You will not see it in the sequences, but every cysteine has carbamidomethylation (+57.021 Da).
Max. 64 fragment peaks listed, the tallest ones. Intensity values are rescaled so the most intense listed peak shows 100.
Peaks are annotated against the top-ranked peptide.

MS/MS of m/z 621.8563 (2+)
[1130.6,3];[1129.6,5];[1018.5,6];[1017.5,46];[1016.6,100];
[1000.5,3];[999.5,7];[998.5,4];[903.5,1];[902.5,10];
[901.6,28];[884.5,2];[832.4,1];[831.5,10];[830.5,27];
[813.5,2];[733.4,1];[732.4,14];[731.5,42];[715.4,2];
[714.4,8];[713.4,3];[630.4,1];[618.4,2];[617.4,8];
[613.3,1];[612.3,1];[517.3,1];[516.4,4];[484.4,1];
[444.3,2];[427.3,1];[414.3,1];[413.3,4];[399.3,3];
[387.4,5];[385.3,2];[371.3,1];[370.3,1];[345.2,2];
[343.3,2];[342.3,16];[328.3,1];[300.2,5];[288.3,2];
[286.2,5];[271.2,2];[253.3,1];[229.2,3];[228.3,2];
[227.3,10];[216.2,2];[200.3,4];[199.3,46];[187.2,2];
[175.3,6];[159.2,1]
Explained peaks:
- y1, 175.3
- a2, 199.3
- b2, 227.3
- y2, 288.3
- y5-18^2+, 300.2
- b3, 342.3
- y3, 387.4
- b4, 413.3
- b4 iso1, 414.3
- y4, 516.4
- y4 iso1, 517.3
- y5, 617.4
- y5 iso1, 618.4
- y6-18, 713.4
- y6-17, 714.4
- y6-17 iso1, 715.4
- y6, 731.5
- y6 iso1, 732.4
- y7-17, 813.5
- y7, 830.5
- y7 iso1, 831.5
- y8, 901.6
- y8 iso1, 902.5
- y9-18, 998.5
- y9-17, 999.5
- y9-17 iso1, 1000.5
- y9, 1016.6
- y9 iso1, 1017.5
- y10, 1129.6
- y10 iso1, 1130.6
Matches:
* LIDAVNTEVLR (secure)
Formula: C54H95N15O18
Theoretical neutral mass: 1241.6980 Da
Precursor mass error: +0.1 ppm
Backbone bonds with an ion: 10 of 10
Protein: Glutathione reductase (Tery_4747, Q10VM1)
Residues: 83-93

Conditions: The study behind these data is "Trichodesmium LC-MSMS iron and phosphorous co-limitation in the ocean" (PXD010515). The sample is from Trichodesmium erythraeum IMS101. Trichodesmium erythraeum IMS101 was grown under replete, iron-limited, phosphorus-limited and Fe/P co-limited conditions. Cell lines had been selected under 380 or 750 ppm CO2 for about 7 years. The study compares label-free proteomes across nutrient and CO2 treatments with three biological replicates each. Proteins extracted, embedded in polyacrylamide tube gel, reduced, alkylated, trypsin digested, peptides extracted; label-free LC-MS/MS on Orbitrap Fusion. Conditions of this sample: strain: IMS101. Digestion protease: trypsin. Recorded on Orbitrap Fusion. Fragment masses are of low resolution, good to about 0.5 m/z.